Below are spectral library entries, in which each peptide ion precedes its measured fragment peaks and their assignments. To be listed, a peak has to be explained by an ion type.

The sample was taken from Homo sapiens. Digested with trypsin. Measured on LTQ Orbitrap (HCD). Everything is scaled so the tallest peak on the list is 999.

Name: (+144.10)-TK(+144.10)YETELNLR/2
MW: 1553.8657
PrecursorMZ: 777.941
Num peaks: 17
112.086 226 Imm-R-NH3
136.075 351 Imm-Y
145.108 670 tag ion
158.092 359 y1-NH3+
175.119 651 y1+
402.245 424 y3+
490.361 197 a2+
515.329 999 y4+
518.356 206 b2+
520.777 199 b6++
634.345 541 b8++
653.422 197 a3+
655.365 266 y9++
681.421 238 b3+
745.420 465 y6+
768.934 851 parent-H2O++
810.460 317 b4+
Certainty: 0.99

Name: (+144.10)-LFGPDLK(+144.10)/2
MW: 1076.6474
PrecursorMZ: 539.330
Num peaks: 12
120.081 95 Imm-F
145.109 324 tag ion
230.198 38 a1+
258.193 36 b1+
274.188 34 y1-NH3+
291.215 839 y1+
404.298 999 y2+
462.282 39 b3+
519.325 43 y3+
616.379 130 y4+
673.399 234 y5+
820.468 190 y6+
Certainty: 0.99